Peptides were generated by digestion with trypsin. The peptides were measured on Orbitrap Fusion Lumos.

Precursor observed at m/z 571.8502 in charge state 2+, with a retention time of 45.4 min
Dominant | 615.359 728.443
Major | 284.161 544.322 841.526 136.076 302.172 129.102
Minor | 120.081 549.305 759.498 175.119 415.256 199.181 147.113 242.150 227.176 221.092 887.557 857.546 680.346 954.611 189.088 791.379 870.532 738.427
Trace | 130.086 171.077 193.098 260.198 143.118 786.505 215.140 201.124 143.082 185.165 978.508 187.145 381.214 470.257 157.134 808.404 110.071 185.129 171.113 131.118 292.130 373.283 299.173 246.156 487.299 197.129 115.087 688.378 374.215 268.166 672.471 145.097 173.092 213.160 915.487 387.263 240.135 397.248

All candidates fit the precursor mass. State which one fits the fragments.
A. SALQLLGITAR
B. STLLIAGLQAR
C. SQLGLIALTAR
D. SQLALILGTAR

It's B: STLLIAGLQAR.

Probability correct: 99%
Matched peaks: y6 615.359; y7 728.443; b3-H2O 284.161; y5 544.322; y8 841.526; b3 302.172; y1 175.119; b4 415.256; int(LL-CO) 199.181; int(LQ) 242.150; int(LL) 227.176; y9 954.611; b2 189.088; b2-H2O 171.077; int(GL-CO) 143.118; int(TL) 215.140; int(TL-CO) 187.145; int(IA-CO) 157.134; int(IA) 185.129; int(GL) 171.113; int(GLQ) 299.173; y2 246.156; y4 487.299; int(TL-H2O) 197.129; y3 374.215; a4 387.263; b4-H2O 397.248
Another precursor seems to contribute: YGIQMPAFSK [z=2] - y1 147.113; b2 221.092; y3 381.214; y5 549.305; y6 680.346; y7 808.404; y9 978.508